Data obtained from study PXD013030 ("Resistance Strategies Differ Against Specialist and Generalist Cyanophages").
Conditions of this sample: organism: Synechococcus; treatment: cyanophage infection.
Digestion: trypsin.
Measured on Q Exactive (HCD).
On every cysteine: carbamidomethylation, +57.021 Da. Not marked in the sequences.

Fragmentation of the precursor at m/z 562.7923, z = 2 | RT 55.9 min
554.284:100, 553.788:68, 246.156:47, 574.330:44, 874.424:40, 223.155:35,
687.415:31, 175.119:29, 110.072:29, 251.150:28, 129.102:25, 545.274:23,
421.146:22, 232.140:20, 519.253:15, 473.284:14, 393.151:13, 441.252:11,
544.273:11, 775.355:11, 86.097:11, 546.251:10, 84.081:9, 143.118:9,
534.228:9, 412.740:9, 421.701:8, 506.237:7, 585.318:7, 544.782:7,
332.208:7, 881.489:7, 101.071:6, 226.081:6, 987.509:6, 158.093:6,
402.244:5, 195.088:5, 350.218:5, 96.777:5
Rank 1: QDGHLTAAVGR
Confidence in the match: near certain
Competing matches: none close
Modified residues: none
Molecular formula: C46H77N17O16
Calculated mass: 1123.5734 Da
Precursor mass error: -3.0 ppm
Share of listed intensity explained: 57%
Cleavages seen: 8 of 10
Neutral mass: 1123.570 Da
Ion assignments:
  175.12 y1
  232.14 y2
  402.24 y4
  473.28 y5
  574.33 y6
  687.42 y7
  412.74 y8++
  881.49 y9
  441.25 y9++
  158.09 y1-NH3
  226.08 b2-H2O
  421.15 b4-NH3
  534.23 b5-NH3
  101.07 a1
  553.79 precursor-H2O++
  554.28 precursor-NH3++
  195.09 int. GH
  86.10 imm L/I
  110.07 imm H
Probably mixed in: HIVVEAEDGR, charge 2, m/z 562.79; its peaks: b2 251.15, b3 350.22, y7 775.36, y8 874.42, y9 987.51